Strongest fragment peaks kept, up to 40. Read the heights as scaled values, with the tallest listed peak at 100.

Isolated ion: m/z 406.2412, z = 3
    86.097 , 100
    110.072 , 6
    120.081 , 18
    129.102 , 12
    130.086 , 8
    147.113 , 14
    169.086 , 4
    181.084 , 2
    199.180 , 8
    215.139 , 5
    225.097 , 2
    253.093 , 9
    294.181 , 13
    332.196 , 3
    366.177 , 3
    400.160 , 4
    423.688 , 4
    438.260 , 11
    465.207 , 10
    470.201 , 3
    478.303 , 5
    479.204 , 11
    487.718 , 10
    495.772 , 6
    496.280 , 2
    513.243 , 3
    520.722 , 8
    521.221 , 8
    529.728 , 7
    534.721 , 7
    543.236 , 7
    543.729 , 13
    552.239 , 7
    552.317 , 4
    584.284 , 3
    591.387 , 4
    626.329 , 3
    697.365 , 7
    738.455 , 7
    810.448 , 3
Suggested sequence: LLDHFIAIFK (confidence 0.99)
Calculated monoisotopic mass: 1215.7016 Da
Precursor error: +0.2 ppm
Bond coverage: 9 of 9
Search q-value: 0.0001
From protein: Bip (GL50803_0017121, A0A644F4P9)
Position in protein: 256-265
Taxon: Giardia intestinalis
Measured neutral mass: 1215.702 Da
Stretches of unproven order: none
Explained peaks:
* 86.097 = imm. L/I
* 110.072 = imm. H
* 120.081 = imm. F
* 129.102 = y1-H2O+
* 130.086 = y1-NH3+
* 147.113 = y1+
* 199.180 = a2+
* 225.097 = int DH-CO
* 253.093 = int DH
* 294.181 = y2+
* 332.196 = int FIA
* 366.177 = int LDH
* 400.160 = int DHF
* 438.260 = y7++
* 478.303 = y4+
* 495.772 = y8++
* 513.243 = int LDHF
* 552.317 = y9++
* 591.387 = y5+
* 626.329 = b5+
* 738.455 = y6+
* 810.448 = b7+

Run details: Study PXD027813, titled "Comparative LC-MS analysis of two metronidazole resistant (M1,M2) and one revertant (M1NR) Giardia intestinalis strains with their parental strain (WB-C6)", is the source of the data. The biological material was derived from Giardia lamblia ATCC 50803. Cleaved with trypsin. Fragmentation was carried out by HCD, with Q Exactive Plus as the instrument.